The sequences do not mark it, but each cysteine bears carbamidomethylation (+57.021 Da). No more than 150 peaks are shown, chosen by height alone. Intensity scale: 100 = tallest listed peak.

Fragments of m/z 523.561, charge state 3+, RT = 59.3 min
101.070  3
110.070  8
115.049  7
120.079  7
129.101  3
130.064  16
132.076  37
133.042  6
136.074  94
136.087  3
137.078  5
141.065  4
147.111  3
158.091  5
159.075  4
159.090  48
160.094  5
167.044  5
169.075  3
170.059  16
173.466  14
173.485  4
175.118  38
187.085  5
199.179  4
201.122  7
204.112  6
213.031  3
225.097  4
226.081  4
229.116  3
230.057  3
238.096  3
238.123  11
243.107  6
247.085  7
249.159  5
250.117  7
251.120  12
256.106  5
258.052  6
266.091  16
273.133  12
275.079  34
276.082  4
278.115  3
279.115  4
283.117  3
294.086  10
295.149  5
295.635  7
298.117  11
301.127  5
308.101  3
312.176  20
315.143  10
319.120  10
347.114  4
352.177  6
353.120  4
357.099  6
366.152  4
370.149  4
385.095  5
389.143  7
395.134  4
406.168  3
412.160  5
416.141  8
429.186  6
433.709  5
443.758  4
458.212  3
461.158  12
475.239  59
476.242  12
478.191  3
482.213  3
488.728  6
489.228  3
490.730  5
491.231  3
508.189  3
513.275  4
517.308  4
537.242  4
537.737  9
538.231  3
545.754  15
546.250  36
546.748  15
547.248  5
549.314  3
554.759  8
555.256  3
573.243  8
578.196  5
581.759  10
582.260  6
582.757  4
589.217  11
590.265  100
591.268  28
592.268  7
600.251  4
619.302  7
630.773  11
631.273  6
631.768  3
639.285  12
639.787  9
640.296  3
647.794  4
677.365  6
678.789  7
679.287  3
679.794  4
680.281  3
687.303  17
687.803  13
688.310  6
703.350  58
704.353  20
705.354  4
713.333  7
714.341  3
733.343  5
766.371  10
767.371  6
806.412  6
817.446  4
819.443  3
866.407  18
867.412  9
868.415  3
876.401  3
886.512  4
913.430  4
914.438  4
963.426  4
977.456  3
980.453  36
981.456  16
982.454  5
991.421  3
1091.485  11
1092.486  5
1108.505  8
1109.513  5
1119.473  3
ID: NCWQNYLDYHR (confidence 0.99)
Mods: only the fixed ones | Elemental formula: C69H93N21O20S | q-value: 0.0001 | Measured neutral mass: 1567.661 Da | Residues whose order the peaks leave open: N1-C2
Fragment annotation: 175.118 y1, 312.176 y2, 475.239 y3, 238.123 y3^2+, 590.265 y4, 295.635 y4^2+, 703.350 y5, 352.177 y5^2+, 866.407 y6, 433.709 y6^2+, 980.453 y7, 490.730 y7^2+, 1108.505 y8, 554.759 y8^2+, 647.794 y9^2+, 275.079 b2, 461.158 b3, 589.217 b4, 158.091 y1-17, 295.149 y2-17, 458.212 y3-17, 573.243 y4-17, 963.426 y7-17, 482.213 y7-17^2+, 1091.485 y8-17, 545.754 y8-18^2+, 546.250 y8-17^2+, 639.285 y9-17^2+, 258.052 b2-17, 247.085 a2, 201.122 int LD-28, 229.116 int LD, 243.107 int QN, 273.133 int YH-28, 301.127 int YH, 315.143 int WQ, 319.120 int CW-28, 347.114 int CW, 406.168 int QNY, 429.186 int WQN, 101.070 immonium Q, 110.070 immonium H, 133.042 immonium C(cam), 136.074 immonium Y, 159.090 immonium W, 137.078 immonium Y 13C, 160.094 immonium W 13C, 276.082 b2 13C, 476.242 y3 13C, 491.231 y7^2+ 13C, 546.748 y8-17^2+ 13C, 547.248 y8-17^2+ 13C2, 555.256 y8^2+ 13C, 591.268 y4 13C, 592.268 y4 13C2, 639.787 y9-17^2+ 13C, 704.353 y5 13C, 705.354 y5 13C2, 867.412 y6 13C, 868.415 y6 13C2, 981.456 y7 13C, 982.454 y7 13C2, 1092.486 y8-17 13C, 1109.513 y8 13C

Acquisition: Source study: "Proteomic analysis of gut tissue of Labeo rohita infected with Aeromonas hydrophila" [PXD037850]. Species: Labeo rohita. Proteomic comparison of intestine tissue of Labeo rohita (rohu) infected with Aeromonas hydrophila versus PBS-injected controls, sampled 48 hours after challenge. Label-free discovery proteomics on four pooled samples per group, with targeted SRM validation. Conditions of this sample: material: intestine tissue; treatment: vehicle (PBS injection); time: 48 hours post infection. Digestion: trypsin. Recorded with HCD fragmentation (instrument: Orbitrap Fusion).